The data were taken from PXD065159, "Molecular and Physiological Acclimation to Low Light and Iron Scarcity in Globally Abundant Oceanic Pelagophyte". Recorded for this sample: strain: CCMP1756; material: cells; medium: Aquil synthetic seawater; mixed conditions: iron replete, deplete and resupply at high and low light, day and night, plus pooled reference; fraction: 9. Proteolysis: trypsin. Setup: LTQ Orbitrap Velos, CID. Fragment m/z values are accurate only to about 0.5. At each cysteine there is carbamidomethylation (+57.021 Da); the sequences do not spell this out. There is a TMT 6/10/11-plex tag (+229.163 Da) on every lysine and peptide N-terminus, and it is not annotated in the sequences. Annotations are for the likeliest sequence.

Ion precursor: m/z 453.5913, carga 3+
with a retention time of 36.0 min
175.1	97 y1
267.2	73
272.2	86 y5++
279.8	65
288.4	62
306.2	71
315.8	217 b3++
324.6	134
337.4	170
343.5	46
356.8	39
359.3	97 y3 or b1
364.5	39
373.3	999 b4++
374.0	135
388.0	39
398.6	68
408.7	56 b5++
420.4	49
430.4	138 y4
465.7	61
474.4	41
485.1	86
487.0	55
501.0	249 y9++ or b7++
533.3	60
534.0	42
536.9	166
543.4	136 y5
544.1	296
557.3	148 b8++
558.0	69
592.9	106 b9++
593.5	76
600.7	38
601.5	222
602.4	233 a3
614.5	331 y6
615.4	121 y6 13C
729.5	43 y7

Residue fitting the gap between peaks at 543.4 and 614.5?
The observed gap, 71.1, agrees with the residue mass of alanine (A), 71.0.

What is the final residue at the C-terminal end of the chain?
Arginine (R).

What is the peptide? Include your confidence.
ERDDALALAR
Reliability: 0.99
Competing matches: none

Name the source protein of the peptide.
Pre-mRNA-processing factor 19 (PCAL00307_LOCUS22041, A0A7S4A7T4), residues 122 to 131.